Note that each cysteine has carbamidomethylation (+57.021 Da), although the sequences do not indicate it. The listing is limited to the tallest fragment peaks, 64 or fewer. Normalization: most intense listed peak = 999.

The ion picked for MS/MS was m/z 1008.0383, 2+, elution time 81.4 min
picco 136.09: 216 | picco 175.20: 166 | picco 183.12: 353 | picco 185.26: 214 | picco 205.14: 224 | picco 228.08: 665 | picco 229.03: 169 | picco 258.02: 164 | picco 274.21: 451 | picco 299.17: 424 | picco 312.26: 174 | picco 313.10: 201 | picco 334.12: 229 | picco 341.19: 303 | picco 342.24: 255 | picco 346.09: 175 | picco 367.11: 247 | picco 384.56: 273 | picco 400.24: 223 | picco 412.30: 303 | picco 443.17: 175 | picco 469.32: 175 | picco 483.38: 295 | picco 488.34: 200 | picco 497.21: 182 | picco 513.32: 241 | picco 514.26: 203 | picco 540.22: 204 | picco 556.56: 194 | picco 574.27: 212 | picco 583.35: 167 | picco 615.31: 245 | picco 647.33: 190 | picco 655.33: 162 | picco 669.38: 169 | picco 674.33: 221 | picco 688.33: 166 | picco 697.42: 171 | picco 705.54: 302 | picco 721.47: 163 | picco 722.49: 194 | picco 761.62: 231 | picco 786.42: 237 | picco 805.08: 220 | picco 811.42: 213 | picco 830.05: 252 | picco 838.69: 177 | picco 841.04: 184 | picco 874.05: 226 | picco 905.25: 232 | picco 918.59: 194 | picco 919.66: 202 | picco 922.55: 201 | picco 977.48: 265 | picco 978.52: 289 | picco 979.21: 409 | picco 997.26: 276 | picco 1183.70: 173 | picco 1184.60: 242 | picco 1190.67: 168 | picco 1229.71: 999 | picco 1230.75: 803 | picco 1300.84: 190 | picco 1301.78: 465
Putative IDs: {"GAVIATSDAPLTLTDSLDVR": "99%"}
Molecular formula: C86H147N23O32
Precursor mass error: +1.9 ppm
Intensity explained: 30%
Backbone bonds with an ion: 9 of 19
Protein: Sulfate adenylyltransferase subunit 1 (cysN, A9W4X1)
Measured neutral mass: 2014.062 Da
Order not fixed by the main ion series: G1-V3, S7-D8, P10-T12, L13-D18
Peaks accounted for: 175.20 y1, 274.21 y2, 918.59 y8, 1229.71 y11, 1300.84 y12, 228.08 b3, 341.19 b4, 412.30 b5, 513.32 b6, 786.42 b9, 697.42 b8-H2O, 978.52 b11-H2O, 1230.75 y11 M+1

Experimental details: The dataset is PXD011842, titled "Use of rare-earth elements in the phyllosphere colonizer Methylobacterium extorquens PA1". The sample originates from Methylorubrum extorquens PA1. Sample details: strain: PA1; material: bacterial cells; setting: in planta (Arabidopsis thaliana phyllosphere). Digested with trypsin. Setup: Orbitrap Fusion, HCD. Fragment masses are of low resolution, good to about 0.5 m/z.